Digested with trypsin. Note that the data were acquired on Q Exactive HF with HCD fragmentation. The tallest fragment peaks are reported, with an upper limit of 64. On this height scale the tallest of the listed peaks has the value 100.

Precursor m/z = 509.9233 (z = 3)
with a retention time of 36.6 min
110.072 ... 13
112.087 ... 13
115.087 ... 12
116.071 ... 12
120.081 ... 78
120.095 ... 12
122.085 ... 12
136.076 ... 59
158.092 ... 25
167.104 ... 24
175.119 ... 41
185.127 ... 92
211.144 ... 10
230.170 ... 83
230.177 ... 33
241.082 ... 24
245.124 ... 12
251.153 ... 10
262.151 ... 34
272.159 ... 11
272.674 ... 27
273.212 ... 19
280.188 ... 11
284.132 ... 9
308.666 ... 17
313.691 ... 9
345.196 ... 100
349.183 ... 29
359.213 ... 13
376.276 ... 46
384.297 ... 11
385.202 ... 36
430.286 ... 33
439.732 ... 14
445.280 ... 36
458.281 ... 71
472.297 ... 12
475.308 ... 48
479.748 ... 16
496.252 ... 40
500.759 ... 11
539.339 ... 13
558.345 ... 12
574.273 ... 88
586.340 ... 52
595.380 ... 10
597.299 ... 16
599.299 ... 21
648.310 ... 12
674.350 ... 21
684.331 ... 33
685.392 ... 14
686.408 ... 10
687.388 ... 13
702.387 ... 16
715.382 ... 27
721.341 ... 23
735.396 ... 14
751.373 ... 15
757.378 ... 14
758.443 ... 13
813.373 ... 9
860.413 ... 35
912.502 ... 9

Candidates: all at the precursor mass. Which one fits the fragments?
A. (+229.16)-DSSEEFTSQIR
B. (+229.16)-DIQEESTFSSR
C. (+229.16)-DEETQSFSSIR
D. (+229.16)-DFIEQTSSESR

B - (+229.16)-DIQEESTFSSR. Matches among the b and y ions: 3 for A, 11 for B, 2 for C and 3 for D.

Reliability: high
Assigned peaks: 175.119: y1, 262.151: y2, 349.183: y3, 496.252: y4, 597.299: y5, 684.331: y6, 813.373: y7, 345.196: b1, 458.281: b2, 586.340: b3, 715.382: b4, 158.092: y1-NH3, 245.124: y2-NH3, 430.286: a2, 558.345: a3, 687.388: a4, 112.087: Imm-R-NH3, 120.081: Imm-F, 230.170: whole tag